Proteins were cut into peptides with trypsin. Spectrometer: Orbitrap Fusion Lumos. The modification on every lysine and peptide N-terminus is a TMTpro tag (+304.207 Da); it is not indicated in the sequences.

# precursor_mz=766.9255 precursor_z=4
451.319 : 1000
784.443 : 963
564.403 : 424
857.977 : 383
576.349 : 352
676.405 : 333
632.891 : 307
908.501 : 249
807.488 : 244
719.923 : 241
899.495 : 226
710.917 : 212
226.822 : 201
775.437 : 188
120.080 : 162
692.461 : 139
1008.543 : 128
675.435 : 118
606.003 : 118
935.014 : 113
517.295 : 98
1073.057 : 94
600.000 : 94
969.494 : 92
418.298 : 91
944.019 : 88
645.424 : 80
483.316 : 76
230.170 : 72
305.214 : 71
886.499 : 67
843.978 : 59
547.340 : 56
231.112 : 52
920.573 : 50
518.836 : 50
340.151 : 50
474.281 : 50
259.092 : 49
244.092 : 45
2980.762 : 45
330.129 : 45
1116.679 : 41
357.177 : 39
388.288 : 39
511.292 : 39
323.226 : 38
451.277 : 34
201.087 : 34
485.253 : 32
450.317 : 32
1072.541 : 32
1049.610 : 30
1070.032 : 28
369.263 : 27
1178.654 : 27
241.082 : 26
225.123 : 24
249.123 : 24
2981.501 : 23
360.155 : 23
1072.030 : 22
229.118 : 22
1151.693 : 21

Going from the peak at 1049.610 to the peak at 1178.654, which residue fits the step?
Gap: 129.044 | Match: glutamate (E) | Residue mass: 129.043

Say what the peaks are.
ion	m/z
y1	451.319
b9^2+	784.443
y2	564.403
b10^2+	857.977
b5^2+	576.349
b7^2+	676.405
b6^2+	632.891
b11^2+	908.501
y4	807.488
b8^2+	719.923
b11-H2O^2+	899.495
b8-H2O^2+	710.917
b9-H2O^2+	775.437
imm F	120.080
y3	692.461
b13^2+	1008.543
y3-NH3	675.435
b12-H2O^2+	935.014
b14^2+	1073.057
b12^2+	944.019
b3^2+	483.316
tag ion	305.214
internal FT-H2O	231.112
y5	920.573
b4^2+	518.836
internal EE	259.092
internal DQ	244.092
internal AEE	330.129
internal LDQ	357.177
internal EA	201.087
y6	1049.610
b1^2+	369.263
y7	1178.654
internal EE-H2O	241.082
internal FT	249.123
internal VE	229.118
b5	1151.693

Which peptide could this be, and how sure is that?
- KVEADLSSEFTAEELDQLK (confidence 99%)

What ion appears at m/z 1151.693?
The peak at m/z 1151.693 is the ion b5, which here means the first 5 residues (KVEAD), charge 1+.

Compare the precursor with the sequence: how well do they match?
With a calculated m/z of 766.9272, the error comes to -2.2 ppm.

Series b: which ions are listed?
b1, b3, b4, b5, b6, b7, b8, b9, b10, b11, b12, b13 and b14.